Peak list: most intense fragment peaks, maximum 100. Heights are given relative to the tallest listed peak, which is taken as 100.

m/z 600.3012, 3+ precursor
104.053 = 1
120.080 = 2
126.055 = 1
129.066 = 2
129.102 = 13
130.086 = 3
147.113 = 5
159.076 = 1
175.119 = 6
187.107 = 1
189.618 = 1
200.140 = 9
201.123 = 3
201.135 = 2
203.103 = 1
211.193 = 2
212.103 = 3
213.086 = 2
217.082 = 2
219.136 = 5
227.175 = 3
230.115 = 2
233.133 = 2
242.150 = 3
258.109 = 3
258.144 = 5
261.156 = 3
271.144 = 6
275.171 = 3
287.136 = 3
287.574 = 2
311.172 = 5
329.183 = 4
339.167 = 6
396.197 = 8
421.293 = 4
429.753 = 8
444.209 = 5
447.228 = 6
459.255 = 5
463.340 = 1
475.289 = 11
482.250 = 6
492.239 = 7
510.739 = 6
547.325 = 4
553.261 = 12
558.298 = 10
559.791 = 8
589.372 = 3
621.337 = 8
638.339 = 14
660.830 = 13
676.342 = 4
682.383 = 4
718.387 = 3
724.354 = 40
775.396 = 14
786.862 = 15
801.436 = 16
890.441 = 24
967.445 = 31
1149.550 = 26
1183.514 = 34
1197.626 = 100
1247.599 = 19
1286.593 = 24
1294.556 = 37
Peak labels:
147.113,y1
475.289,y4
638.339,y5
775.396,y6
890.441,y7
1149.550,y9
1286.593,y10
786.862,y13^2+
227.175,b2
129.102,y1-18
130.086,y1-17
311.172,y5-17^2+
287.136,int TNA
329.183,int LTN
Sequence: ILTNAHC(+57.02)VDHYTQVK, probability 95%
Modified residues: carbamidomethylation on C7 | Elemental formula: C78H123N23O24S | Bonds covered: 8 of 14 | Protein match: Protease Do-like PDZ domain-containing protein (CHLRE_13g579901v5, A0A2K3D0A8) | Location: 185-199 | Measured neutral mass: 1797.882 Da

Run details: The sample derives from Chlamydomonas reinhardtii. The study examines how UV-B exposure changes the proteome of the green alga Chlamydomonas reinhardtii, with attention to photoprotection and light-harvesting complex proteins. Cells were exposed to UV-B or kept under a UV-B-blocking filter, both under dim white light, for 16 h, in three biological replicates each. The enzyme used for digestion was trypsin. The mass spectrometer was Q Exactive HF.